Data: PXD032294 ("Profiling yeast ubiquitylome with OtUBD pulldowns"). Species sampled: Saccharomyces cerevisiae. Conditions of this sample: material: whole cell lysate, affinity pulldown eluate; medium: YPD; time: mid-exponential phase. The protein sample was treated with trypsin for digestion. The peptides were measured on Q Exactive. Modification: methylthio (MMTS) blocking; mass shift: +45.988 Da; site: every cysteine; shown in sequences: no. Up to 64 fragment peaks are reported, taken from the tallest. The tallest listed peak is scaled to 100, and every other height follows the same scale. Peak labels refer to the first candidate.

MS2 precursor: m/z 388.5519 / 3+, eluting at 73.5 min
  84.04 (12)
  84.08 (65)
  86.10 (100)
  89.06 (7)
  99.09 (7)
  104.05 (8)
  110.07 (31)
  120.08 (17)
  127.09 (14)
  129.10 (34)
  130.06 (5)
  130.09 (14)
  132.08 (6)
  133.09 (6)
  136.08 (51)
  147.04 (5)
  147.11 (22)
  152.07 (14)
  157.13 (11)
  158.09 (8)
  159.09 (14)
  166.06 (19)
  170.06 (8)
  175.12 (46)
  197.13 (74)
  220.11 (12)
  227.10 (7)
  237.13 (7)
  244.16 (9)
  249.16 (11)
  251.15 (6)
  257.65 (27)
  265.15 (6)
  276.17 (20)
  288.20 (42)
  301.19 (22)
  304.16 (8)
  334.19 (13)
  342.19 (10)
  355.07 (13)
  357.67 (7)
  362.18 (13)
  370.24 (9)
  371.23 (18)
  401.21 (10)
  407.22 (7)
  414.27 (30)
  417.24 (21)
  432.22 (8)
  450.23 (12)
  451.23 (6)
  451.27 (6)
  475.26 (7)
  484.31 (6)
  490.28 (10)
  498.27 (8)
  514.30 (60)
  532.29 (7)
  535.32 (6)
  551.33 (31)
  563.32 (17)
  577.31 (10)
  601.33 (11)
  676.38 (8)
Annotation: 175.12 -> y1 +R, 288.20 -> y2 +L, 417.24 -> y3 +E, 514.30 -> y4 +P, 257.65 -> y4++, 601.33 -> y5 +S, 276.17 -> b2 +KF, 450.23 -> b4 +SS, 563.32 -> b5 +L, 158.09 -> y1-NH3, 432.22 -> b4-H2O, 535.32 -> a5, 84.04 -> immonium E-H2O, 84.08 -> immonium K-NH3, 86.10 -> immonium L/I, 120.08 -> immonium F
Assignment: KFSSLSPELR
Certainty: high, 99%
Calculated monoisotopic mass: 1162.6346 Da
Bond coverage: 7 of 9
Observed mass: 1162.634 Da